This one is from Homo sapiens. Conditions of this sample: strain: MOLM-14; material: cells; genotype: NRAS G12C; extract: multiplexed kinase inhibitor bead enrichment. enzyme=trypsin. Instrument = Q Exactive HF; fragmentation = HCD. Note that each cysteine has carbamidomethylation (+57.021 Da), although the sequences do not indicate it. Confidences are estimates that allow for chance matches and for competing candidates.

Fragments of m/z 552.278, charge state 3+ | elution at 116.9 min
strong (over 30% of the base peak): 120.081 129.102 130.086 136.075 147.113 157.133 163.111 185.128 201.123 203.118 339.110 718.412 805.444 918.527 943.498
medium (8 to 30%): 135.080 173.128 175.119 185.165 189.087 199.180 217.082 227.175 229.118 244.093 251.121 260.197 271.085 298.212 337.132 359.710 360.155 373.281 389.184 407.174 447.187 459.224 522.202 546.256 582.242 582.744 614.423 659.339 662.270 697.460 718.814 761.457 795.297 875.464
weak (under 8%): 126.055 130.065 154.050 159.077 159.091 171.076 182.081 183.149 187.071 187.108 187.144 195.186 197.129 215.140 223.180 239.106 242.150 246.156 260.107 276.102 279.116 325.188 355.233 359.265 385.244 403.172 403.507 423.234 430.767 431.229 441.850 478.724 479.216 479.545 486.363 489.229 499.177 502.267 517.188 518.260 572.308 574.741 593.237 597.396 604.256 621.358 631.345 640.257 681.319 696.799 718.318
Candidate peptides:
* FMQDASDVM(ox)QLLLK [99%]
Mods: oxidation on M9
Elemental formula: C72H119N17O23S2
Calculated monoisotopic mass: 1653.8106 Da
Explained intensity: 22%
Backbone bonds with an ion: 11 of 13
Source protein: Importin-5 (IPO5, O00410)
Protein's organism: Homo sapiens
Neutral mass: 1653.812 Da
Order not shown by the fragments: F1-M2, S6-D7
Marked peaks:
imm. F 120.081
y1-H2O 129.102
y1-NH3 130.086
y1 147.113
y3^2 187.144
a2 251.121
y2 260.197
b2 279.116
y3 373.281
b3 407.174
y7^2 430.767
y4 486.363
b4 522.202
b5 593.237
y5-NH3 597.396
y5 614.423
y6-CH4SO 697.460
y6 761.457
b7 795.297
Another precursor seems to contribute: ALISPFDVIK/2 at m/z 551.83, with b2 185.128, b3 298.212, y3 359.265, b4 385.244, y5 621.358, y6 718.412, y7 805.444, y8 918.527